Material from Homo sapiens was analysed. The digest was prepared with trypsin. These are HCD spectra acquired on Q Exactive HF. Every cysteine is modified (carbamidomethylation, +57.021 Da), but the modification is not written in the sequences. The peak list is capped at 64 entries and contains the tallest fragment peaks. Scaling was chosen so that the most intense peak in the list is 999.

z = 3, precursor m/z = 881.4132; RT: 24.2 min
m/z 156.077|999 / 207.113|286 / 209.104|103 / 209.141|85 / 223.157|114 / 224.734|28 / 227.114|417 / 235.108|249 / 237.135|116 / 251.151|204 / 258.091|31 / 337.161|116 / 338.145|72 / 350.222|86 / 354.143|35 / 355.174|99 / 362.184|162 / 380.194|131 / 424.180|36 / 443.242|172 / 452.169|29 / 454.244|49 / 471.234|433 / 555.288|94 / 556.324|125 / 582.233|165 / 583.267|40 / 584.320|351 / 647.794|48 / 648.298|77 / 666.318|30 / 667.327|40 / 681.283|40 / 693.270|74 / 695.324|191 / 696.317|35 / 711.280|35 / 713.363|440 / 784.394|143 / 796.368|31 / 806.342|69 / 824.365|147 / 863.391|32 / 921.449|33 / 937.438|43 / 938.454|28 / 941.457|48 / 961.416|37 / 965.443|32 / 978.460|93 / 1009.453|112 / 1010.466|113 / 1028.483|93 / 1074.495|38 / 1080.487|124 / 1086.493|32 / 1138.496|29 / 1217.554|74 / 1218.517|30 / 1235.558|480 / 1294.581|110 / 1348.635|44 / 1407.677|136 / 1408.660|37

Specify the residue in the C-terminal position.
H, histidine.

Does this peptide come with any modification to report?
No, none.

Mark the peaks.
156.08 [y1 +H] | 227.11 [y2 +A] | 355.17 [y3 +Q] | 454.24 [y4 +V] | 555.29 [y5 +T] | 784.39 [y7 +TQ] | 921.45 [y8 +H] | 978.46 [y9 +G] | 1138.50 [y10 +C] | 1235.56 [y11 +P] | 1348.64 [y12 +L] | 965.44 [y17++] | 1086.49 [y19++ +LE] | 235.11 [b2 +SF] | 471.23 [b4 +VH] | 584.32 [b5 +L] | 713.36 [b6 +E] | 941.46 [b8 +PM] | 1028.48 [b9 +S] | 583.27 [b10++ +H] | 1294.58 [b11 +E] | 647.79 [b11++] | 1407.68 [b12 +L] | 209.10 [y2-H2O] | 337.16 [y3-H2O] | 338.15 [y3-NH3] | 666.32 [y6-NH3] | 1217.55 [y11-H2O] | 1218.52 [y11-NH3] | 1010.47 [b9-H2O] | 695.32 [b12-H2O++] | 207.11 [a2] | 443.24 [a4] | 556.32 [a5] | 209.14 [internal VH-CO] | 223.16 [internal HL-CO] | 237.14 [internal VH] | 251.15 [internal HL] | 258.09 [internal PC] | 354.14 [internal SHE] | 362.18 [internal HLE-H2O] | 380.19 [internal HLE] | 452.17 [internal PCGH] | 582.23 [internal PMSHE]

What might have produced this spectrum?
SFVHLEPMSHELPCGHTQTVQAH (0.99)

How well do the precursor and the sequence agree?
Calculated m/z: 881.4128; error: +0.5 ppm.

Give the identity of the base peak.
The peak at m/z 156.077 is assigned to y1, which represents the last residue (H), charge 1+.